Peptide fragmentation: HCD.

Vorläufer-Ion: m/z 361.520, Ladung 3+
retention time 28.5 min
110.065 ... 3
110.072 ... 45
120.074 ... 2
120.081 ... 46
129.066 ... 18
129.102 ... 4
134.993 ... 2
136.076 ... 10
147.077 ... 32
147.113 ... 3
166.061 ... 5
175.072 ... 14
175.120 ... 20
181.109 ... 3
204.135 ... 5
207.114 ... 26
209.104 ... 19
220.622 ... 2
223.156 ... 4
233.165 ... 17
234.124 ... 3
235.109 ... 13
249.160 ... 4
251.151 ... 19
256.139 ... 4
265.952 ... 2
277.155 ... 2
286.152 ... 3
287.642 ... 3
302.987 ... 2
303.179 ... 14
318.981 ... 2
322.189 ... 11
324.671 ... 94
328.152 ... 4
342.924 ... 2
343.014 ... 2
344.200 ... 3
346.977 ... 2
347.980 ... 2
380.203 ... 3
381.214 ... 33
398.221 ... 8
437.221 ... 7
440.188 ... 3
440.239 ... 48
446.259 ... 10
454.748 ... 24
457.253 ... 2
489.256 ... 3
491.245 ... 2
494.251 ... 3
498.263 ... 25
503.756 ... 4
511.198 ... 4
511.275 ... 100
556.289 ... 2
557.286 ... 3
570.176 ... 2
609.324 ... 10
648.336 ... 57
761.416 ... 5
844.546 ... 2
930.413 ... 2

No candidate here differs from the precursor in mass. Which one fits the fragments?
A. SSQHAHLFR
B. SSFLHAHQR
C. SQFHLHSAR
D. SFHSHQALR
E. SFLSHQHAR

Final answer: B, SSFLHAHQR. b and y ions with a match: 6 for A, 13 for B, 2 for C, 3 for D and 7 for E.

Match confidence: 0.90
Annotation: 110.072: Imm-H | 120.081: Imm-F | 147.077: a(2) | 175.072: b(2) | 175.120: y(1) | 181.109: internal-HA-28 | 207.114: internal-SF-28 | 209.104: internal-HA | 220.622: y(3)^2 | 223.156: internal-LH-28 | 235.109: internal-SF | 251.151: internal-LH | 256.139: y(4)^2 | 286.152: y(2)-17 | 303.179: y(2) | 322.189: internal-LHA | 324.671: y(5)^2 | 381.214: y(6)^2 | 398.221: internal-FLH | 440.239: y(3) | 454.748: y(7)^2 | 489.256: y(8)-18^2 | 494.251: y(4)-17 | 498.263: y(8)^2 | 511.275: y(4) | 648.336: y(5) | 761.416: y(6)